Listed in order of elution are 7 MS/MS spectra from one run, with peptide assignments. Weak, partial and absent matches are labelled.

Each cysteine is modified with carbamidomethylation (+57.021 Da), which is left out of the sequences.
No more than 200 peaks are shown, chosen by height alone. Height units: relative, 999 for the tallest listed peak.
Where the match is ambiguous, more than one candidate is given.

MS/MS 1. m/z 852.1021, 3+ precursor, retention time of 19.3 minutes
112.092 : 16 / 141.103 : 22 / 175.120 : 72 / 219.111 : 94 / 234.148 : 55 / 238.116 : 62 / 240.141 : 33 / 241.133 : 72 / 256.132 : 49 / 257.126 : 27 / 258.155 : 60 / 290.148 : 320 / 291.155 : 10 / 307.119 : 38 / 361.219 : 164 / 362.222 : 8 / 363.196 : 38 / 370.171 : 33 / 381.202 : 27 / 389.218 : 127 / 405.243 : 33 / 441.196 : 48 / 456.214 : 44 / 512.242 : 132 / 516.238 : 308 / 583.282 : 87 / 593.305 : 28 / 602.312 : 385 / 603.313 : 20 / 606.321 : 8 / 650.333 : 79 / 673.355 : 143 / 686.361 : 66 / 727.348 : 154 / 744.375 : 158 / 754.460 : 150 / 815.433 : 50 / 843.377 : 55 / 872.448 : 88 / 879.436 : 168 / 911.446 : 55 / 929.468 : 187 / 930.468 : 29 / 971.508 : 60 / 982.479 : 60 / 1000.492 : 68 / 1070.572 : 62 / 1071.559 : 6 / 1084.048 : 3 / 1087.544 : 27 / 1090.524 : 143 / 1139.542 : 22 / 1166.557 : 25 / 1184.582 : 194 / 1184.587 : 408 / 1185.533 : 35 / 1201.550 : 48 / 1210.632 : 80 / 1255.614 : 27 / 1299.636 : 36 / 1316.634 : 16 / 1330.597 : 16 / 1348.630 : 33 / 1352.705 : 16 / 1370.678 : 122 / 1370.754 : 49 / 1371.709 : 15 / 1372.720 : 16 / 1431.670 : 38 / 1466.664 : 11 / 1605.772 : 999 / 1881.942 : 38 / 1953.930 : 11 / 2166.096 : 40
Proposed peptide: FAAVPSGGGGVAVSAAAPSAGGAAAPAAESK (confidence 99%)
Precursor error: +0.8 ppm; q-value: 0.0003; Neutral mass: 2553.284 Da
Peak annotations: y2+ at 234.148; y6+ at 602.312; y7+ at 673.355; y9+ at 815.433; y10+ at 872.448; y11+ at 929.468; y12+ at 1000.492; y13+ at 1087.544; y14+ at 1184.587; y15+ at 1255.614; y27+ at 2166.096; b2+ at 219.111; b3+ at 290.148; b4+ at 389.218; b9+ at 744.375; b12+ at 971.508; b13+ at 1070.572; b24+ at 1881.942; y8-NH3+ at 727.348; y11-H2O+ at 911.446; y12-H2O+ at 982.479; y14-H2O+ at 1166.557; b15-H2O+ at 1210.632; b17-H2O+ at 1352.705; APS internal at 256.132; AGGA internal at 257.126; PSAGG internal at 370.171; y6+ iso1 at 603.313; y11+ iso1 at 930.468

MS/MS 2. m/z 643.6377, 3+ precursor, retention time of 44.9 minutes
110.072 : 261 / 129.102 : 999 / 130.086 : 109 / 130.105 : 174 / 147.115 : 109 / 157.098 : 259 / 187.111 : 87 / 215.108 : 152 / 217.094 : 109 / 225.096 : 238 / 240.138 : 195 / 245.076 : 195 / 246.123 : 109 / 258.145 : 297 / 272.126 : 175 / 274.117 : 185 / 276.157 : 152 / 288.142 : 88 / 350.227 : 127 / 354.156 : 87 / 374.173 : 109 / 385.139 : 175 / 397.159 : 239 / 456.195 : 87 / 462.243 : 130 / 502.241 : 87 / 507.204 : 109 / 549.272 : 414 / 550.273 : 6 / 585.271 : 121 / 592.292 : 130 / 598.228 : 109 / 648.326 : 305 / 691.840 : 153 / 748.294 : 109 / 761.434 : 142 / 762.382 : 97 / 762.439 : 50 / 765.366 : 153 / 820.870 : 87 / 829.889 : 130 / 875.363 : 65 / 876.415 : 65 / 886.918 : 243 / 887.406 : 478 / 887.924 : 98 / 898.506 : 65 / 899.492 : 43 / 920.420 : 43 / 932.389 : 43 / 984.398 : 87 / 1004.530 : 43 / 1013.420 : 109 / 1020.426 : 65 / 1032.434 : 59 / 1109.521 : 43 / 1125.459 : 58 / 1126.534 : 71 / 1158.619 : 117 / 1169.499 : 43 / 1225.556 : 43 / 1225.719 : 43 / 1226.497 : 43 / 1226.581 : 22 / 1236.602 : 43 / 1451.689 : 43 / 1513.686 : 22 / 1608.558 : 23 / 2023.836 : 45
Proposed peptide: GVDEFSHCVHLVSWEK (confidence 99%)
Precursor error: +1.3 ppm; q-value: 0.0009; Neutral mass: 1927.891 Da
Peak annotations: y1+ at 147.115; y2+ at 276.157; y3+ at 462.243; y4+ at 549.272; y5+ at 648.326; y6+ at 761.434; y14++ at 886.918; b2+ at 157.098; b3+ at 272.126; y1-NH3+ at 130.086; y2-H2O+ at 258.145; y13-NH3++ at 820.870; b9-H2O+ at 1013.420; b9-H2O++ at 507.204; a2+ at 129.102; VS internal at 187.111; imm H at 110.072; a2+ iso1 at 130.105; y4+ iso1 at 550.273; y6+ iso1 at 762.439

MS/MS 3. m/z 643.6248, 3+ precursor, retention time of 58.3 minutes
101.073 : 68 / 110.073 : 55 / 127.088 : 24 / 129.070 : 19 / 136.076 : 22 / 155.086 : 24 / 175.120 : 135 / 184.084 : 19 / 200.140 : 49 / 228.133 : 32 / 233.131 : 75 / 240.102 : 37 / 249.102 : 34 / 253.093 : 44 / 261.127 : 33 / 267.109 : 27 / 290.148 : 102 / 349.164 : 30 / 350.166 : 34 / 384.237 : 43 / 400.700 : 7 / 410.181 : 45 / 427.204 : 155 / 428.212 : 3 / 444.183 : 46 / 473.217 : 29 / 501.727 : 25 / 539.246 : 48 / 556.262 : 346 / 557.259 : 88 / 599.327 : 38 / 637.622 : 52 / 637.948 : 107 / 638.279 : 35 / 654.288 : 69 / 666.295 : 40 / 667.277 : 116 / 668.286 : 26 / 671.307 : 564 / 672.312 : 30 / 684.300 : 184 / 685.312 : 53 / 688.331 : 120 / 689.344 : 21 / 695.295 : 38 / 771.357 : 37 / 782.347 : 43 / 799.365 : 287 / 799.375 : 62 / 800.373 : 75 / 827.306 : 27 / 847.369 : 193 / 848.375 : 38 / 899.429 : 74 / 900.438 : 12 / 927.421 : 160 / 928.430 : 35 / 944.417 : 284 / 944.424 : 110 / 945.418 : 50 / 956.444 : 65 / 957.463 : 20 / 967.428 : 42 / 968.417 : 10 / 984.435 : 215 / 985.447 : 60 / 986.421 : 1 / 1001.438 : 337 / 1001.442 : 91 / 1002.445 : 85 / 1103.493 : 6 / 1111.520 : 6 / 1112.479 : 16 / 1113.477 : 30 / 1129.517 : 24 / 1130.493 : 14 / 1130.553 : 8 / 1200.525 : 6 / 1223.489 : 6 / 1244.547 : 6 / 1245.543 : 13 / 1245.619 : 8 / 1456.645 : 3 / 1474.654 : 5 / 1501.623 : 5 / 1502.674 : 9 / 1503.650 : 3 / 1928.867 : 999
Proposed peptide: NLRGDDQQGPYQEHDR via the M+1 peak (confidence 90%)
Neutral mass: 1927.853 Da (M+1 peak)
Peak annotations: y1+ at 175.120; y2+ at 290.148; y3+ at 427.204; y5+ at 684.300; y6+ at 847.369; y7+ at 944.424; y8+ at 1001.442; y9+ at 1129.517; b2+ at 228.133; b3+ at 384.237; b6+ at 671.307; b7+ at 799.365; b8+ at 927.421; b9+ at 984.435; b11+ at 1244.547; y3-NH3+ at 410.181; y5-H2O+ at 666.295; y5-NH3+ at 667.277; y9-NH3+ at 1112.479; b5-NH3+ at 539.246; b6-NH3+ at 654.288; b7-NH3+ at 782.347; b9-NH3+ at 967.428; a2+ at 200.140; a8+ at 899.429; p-NH3+++ at 637.622; HD internal at 253.093; EH internal at 267.109; RGDD internal at 444.183; imm H at 110.073; imm Y at 136.076; y5-NH3+ iso1 at 668.286; b6+ iso1 at 672.312; b7+ iso1 at 800.373; y6+ iso1 at 848.375; a8+ iso1 at 900.438; b8+ iso1 at 928.430; y8+ iso1 at 1002.445; y9-NH3+ iso1 at 1113.477; b11+ iso1 at 1245.543

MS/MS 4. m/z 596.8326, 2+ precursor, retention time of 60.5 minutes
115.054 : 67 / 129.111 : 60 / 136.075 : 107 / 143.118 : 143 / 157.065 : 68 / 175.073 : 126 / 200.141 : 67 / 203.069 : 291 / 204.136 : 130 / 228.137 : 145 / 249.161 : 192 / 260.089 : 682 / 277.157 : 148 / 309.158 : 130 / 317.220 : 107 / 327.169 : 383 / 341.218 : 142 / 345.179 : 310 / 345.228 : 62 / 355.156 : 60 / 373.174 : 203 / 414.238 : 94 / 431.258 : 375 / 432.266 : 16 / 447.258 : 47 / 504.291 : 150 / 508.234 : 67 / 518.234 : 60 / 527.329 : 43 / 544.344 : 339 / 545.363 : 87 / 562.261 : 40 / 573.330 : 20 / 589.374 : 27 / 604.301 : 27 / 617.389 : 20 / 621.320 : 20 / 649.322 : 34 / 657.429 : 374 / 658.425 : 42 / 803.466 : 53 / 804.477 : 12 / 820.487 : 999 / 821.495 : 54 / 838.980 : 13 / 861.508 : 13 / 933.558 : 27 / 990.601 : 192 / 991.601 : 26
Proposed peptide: SDGIYIINLGK (confidence 99%)
Precursor error: +0.6 ppm; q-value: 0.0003; Neutral mass: 1191.651 Da
Peak annotations: y2+ at 204.136; y3+ at 317.220; y4+ at 431.258; y5+ at 544.344; y6+ at 657.429; y7+ at 820.487; y8+ at 933.558; y9+ at 990.601; b2+ at 203.069; b3+ at 260.089; b4+ at 373.174; b6+ at 649.322; y4-NH3+ at 414.238; y5-NH3+ at 527.329; y7-NH3+ at 803.466; b4-H2O+ at 355.156; b5-H2O+ at 518.234; a2+ at 175.073; a4+ at 345.179; IN-CO internal at 200.141; IN internal at 228.137; IY-CO internal at 249.161; IY internal at 277.157; IIN internal at 341.218; GIYI internal at 447.258; imm Y at 136.075; y4+ iso1 at 432.266; y7-NH3+ iso1 at 804.477; y7+ iso1 at 821.495; y9+ iso1 at 991.601

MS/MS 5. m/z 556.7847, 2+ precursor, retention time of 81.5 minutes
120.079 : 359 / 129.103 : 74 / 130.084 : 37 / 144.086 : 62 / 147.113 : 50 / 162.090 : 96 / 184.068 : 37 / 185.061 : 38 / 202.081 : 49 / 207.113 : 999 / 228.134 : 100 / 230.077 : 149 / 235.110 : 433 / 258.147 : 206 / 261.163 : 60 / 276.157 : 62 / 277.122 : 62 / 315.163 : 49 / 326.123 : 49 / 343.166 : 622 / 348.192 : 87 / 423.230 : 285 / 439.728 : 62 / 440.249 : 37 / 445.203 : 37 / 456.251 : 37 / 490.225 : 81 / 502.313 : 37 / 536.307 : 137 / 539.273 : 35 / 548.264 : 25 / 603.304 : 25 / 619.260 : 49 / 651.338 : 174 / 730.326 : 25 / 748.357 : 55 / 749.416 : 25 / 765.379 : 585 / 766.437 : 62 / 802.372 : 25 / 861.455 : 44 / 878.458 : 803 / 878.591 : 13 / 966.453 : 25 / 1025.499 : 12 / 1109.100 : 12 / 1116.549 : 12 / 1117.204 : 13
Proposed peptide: FSILQDDFK (confidence 30%) or NSIFDELFK (confidence 10%)
Neutral mass: 1111.555 Da
Peak annotations (best match): y1+ at 147.113; y6+ at 765.379; y7+ at 878.458; y7++ at 439.728; b2+ at 235.110; b3+ at 348.192; b8+ at 966.453; y1-H2O+ at 129.103; y1-NH3+ at 130.084; y6-NH3+ at 748.357; b7-NH3+ at 802.372; a2+ at 207.113; p-NH3++ at 548.264; imm F at 120.079

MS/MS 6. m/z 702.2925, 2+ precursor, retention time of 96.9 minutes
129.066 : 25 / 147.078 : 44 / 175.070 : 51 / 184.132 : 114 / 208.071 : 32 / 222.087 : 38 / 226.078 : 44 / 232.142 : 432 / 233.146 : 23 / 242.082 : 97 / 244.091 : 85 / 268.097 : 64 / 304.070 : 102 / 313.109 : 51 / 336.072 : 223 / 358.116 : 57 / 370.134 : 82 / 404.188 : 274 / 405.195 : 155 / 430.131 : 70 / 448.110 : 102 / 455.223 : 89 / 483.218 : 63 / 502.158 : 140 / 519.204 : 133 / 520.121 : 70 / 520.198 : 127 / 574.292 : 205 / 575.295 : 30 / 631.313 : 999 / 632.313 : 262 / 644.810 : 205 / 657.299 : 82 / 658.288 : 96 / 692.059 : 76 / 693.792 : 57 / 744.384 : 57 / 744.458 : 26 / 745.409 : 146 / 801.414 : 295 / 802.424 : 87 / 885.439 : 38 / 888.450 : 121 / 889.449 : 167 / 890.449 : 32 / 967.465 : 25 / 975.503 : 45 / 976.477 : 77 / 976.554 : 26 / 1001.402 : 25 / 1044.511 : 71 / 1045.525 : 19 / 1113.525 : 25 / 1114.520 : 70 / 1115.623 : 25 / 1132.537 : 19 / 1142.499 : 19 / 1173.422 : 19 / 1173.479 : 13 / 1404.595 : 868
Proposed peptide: SSSSS[Phospho]SGLGGIGDGR (confidence 45%) or SSSS[Phospho]SSGLGGIGDGR (confidence 40%) or SSS[Phospho]SSSGLGGIGDGR (confidence 10%)
Neutral mass: 1402.570 Da
Peak annotations (best match): y2+ at 232.142; y4+ at 404.188; y6+ at 574.292; y7+ at 631.313; y9+ at 801.414; y10+ at 888.450; b2+ at 175.070; y12-H3PO4+ at 1044.511; b3-H2O+ at 244.091; a2+ at 147.078; y2+ iso1 at 233.146; y4+ iso1 at 405.195; y6+ iso1 at 575.295; y7+ iso1 at 632.313; y9+ iso1 at 802.424

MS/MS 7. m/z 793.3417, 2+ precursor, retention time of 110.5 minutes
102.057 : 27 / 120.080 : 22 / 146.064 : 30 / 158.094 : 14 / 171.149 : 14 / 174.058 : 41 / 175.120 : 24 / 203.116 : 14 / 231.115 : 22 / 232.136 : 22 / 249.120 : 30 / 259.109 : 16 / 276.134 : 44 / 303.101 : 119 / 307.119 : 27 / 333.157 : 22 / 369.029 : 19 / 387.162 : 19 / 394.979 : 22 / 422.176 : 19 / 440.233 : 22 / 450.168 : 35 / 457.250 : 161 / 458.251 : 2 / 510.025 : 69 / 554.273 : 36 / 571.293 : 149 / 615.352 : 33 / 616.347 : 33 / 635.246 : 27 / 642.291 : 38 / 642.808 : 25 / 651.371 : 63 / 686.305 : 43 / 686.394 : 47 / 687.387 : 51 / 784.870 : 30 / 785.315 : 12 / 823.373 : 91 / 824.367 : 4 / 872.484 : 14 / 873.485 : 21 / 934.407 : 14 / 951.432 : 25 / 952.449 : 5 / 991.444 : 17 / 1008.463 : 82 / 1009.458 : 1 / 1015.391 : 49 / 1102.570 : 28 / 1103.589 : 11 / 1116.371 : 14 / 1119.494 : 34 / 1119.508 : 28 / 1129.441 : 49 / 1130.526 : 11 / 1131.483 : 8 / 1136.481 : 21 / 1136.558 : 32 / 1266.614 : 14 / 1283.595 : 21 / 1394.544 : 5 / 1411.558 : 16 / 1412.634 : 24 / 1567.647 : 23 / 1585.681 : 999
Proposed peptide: [Acetyl]-MEFQGQHDNPANR (confidence 99%)
Precursor error: -3.2 ppm; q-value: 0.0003; Neutral mass: 1584.669 Da
Peak annotations: y1+ at 175.120; y4+ at 457.250; y5+ at 571.293; y7+ at 823.373; y8+ at 951.432; y9+ at 1008.463; y11+ at 1283.595; y11++ at 642.291; y12+ at 1412.634; b1+ at 174.058; b2+ at 303.101; b3+ at 450.168; b5+ at 635.246; b8+ at 1015.391; b9+ at 1129.441; b12+ at 1411.558; y1-NH3+ at 158.094; y4-NH3+ at 440.233; y5-NH3+ at 554.273; y8-NH3+ at 934.407; y9-NH3+ at 991.444; y10-NH3+ at 1119.494; b12-NH3+ at 1394.544; a1+ at 146.064; a3+ at 422.176; p+ at 1585.681; FQG internal at 333.157; imm F at 120.080; y4+ iso1 at 458.251; y9+ iso1 at 1009.458

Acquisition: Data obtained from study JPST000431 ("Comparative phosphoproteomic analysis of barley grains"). The study asks how abscisic acid signalling through protein phosphorylation changes during after-ripening, when barley seed dormancy is lost. Phosphoproteomes of embryos from barley grains were compared. Experimental condition: organism: Hordeum vulgare; material: seed embryo; extract: phosphopeptide enrichment (HAMMOC). The proteins underwent trypsin digestion. Spectra were acquired on TripleTOF 5600.